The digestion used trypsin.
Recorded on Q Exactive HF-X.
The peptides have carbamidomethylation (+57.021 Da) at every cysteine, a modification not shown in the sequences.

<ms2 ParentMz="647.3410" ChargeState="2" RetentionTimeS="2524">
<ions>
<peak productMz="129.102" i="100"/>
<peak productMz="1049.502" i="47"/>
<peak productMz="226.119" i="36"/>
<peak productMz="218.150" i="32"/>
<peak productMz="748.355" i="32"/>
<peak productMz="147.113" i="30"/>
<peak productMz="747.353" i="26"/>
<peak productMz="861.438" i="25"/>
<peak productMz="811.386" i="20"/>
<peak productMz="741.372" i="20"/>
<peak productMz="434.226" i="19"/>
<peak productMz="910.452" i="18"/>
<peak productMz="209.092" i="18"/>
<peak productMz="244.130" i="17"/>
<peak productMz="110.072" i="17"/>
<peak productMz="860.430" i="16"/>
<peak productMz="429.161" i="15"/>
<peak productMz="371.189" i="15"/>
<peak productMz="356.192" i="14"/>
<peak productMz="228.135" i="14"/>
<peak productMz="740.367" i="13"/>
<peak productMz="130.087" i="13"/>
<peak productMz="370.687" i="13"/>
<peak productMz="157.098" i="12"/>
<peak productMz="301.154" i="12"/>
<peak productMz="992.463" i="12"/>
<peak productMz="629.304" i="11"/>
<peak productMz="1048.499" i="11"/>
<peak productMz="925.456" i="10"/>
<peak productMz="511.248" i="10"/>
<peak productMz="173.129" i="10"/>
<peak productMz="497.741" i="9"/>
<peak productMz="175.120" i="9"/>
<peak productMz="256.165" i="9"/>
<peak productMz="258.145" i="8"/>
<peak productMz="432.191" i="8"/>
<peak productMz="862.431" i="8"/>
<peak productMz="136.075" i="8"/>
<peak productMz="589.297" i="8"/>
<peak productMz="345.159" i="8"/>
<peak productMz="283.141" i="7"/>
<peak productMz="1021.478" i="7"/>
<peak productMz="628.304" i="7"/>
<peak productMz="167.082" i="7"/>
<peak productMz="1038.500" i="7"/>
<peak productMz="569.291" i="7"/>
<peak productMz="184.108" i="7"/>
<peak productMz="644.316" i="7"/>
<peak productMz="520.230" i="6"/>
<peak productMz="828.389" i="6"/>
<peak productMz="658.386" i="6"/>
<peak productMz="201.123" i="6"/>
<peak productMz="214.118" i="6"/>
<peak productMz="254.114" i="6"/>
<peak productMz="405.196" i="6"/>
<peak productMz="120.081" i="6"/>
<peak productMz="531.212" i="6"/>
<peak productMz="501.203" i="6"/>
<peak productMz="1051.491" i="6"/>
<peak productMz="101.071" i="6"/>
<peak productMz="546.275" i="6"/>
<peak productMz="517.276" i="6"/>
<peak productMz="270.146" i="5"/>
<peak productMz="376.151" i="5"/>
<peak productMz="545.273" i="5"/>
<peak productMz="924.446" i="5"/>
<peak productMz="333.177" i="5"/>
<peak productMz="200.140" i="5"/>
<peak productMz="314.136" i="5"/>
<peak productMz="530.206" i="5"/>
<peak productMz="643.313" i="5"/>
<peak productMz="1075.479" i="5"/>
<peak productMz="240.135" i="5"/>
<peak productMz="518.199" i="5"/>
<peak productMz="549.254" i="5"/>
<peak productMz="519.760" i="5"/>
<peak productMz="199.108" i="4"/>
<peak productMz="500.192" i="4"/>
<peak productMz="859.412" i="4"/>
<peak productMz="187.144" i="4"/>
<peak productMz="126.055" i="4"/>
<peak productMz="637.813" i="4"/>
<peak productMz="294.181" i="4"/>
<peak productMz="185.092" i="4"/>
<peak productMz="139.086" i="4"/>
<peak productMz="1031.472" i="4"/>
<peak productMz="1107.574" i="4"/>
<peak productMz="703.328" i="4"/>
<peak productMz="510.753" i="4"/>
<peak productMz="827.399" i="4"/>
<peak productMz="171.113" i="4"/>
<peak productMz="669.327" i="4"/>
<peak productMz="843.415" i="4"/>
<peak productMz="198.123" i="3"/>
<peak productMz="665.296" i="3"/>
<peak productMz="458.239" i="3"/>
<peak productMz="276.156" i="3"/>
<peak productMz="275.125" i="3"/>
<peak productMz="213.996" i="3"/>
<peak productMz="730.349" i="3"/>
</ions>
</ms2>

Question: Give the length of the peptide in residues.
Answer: The peptide is 11 residues long.

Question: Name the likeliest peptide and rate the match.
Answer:
1. GVVQVYKDEEK (0.99)

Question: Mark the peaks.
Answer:
- 147.11: y1
- 276.16: y2
- 405.20: y3
- 520.23: y4
- 811.39: y6
- 910.45: y7
- 1038.50: y8
- 519.76: y8 2+
- 569.29: y9 2+
- 157.10: b2
- 256.17: b3
- 130.09: y1-NH3
- 258.15: y2-H2O
- 1021.48: y8-NH3
- 510.75: y8-H2O 2+
- 511.25: y8-NH3 2+
- 139.09: b2-H2O
- 129.10: a2
- 101.07: imm(Q)
- 136.08: imm(Y)

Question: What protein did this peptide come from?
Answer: AMP deaminase (DPMN_078197, A0A9D3YM92, Dreissena polymorpha), residues 154 to 164.

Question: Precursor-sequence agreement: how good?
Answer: Theoretical m/z = 647.3379, thus error = +4.8 ppm.

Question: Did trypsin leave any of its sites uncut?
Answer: The missed-cleavage count is 1, with no cut after K7.

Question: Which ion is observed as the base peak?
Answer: The peak at m/z 129.102 is assigned to a2, which represents the first 2 residues (GV), charge 1+, minus CO.